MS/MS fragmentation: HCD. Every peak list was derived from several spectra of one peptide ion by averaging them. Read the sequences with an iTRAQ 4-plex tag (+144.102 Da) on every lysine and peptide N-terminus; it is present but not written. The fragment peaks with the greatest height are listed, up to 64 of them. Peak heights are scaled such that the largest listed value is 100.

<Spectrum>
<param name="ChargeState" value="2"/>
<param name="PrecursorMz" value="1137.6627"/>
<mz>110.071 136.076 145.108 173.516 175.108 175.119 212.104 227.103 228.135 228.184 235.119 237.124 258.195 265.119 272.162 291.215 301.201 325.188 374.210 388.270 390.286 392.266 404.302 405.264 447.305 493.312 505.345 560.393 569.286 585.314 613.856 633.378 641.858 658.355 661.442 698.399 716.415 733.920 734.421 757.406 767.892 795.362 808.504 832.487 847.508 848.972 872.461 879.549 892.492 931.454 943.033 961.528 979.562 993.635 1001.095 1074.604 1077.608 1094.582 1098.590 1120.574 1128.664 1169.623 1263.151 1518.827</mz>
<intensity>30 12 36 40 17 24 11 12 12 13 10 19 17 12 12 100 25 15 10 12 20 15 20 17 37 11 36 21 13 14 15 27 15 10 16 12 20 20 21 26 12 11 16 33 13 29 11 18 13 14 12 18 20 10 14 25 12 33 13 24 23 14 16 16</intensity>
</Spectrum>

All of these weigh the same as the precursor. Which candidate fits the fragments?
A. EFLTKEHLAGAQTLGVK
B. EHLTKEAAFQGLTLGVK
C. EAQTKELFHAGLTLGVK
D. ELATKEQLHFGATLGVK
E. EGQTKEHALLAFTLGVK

E

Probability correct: 99%
Annotation:
- 110.071: Imm-H
- 145.108: intact tag
- 272.162: TLG internal
- 291.215: y1
- 390.286: y2
- 447.305: y3
- 560.393: y4
- 585.314: b8^2
- 641.858: b9^2
- 661.442: y5
- 698.399: b10^2
- 733.920: b11^2
- 734.421: b11^2+i
- 808.504: y6
- 832.487: b5
- 848.972: b13-H2O^2
- 879.549: y7
- 943.033: b15^2
- 961.528: b6
- 1001.095: y16^2
- 1098.590: b7
- 1128.664: prec-H2O^2
- 1169.623: b8